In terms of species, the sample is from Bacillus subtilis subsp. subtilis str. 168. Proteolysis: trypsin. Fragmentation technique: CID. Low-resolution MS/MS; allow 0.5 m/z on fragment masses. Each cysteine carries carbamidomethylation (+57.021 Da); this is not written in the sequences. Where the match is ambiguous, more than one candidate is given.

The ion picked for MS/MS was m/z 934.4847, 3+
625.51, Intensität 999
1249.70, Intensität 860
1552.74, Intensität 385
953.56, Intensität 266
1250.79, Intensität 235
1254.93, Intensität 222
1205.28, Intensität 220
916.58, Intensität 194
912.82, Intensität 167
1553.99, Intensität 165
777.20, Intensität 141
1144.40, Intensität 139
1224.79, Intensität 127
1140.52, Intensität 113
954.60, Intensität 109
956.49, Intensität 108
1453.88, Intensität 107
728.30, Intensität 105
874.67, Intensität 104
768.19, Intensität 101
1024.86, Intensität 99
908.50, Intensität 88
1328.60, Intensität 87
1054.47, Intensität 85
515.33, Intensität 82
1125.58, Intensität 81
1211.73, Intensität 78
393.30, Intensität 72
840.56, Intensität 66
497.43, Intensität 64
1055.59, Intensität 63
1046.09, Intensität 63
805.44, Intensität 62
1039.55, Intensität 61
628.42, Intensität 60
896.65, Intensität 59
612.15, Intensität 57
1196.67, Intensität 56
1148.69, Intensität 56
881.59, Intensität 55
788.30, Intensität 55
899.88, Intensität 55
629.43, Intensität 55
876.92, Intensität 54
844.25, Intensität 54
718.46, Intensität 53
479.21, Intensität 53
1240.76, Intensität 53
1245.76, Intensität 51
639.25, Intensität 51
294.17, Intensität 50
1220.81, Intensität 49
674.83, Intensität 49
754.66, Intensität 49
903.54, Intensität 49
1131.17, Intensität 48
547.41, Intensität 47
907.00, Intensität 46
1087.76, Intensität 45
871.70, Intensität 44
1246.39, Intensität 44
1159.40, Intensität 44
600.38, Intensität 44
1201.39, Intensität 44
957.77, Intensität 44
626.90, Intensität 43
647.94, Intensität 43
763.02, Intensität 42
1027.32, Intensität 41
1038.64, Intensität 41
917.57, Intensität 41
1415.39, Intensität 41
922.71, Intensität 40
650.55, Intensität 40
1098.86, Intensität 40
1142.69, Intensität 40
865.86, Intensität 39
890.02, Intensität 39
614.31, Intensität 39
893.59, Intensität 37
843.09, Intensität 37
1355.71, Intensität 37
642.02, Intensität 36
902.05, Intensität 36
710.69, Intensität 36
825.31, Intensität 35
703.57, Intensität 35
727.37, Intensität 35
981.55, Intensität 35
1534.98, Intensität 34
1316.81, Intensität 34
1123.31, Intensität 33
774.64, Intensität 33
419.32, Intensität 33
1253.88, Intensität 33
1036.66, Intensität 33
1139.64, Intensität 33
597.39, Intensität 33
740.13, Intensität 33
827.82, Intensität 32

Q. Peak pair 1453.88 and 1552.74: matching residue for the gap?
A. The gap comes to 98.86. The residue that fits is valine (V), residue mass 99.07.

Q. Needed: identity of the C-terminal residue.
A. K, lysine.

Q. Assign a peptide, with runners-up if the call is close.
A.
1. TAGPSTPVEITGLNDVPQAGDQFLVFK [secure]

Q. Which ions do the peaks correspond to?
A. [(294.17, "y2"), (393.30, "y3"), (515.33, "b6"), (625.51, "y11^2"), (768.19, "b16-H2O^2"), (777.20, "b16^2"), (840.56, "b9"), (874.67, "y16^2"), (896.65, "y7"), (953.56, "y8 or b10"), (981.55, "y18^2"), (1024.86, "y9"), (1046.09, "y19^2"), (1054.47, "b11"), (1055.59, "b11 iso1"), (1144.40, "y21^2"), (1205.28, "b24^2"), (1224.79, "b13"), (1249.70, "y11"), (1250.79, "y11 iso1"), (1254.93, "b25^2"), (1328.60, "b26^2"), (1453.88, "b15"), (1552.74, "b16")]

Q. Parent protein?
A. Translation initiation factor IF-2 (infB, P17889), residues 447 to 473.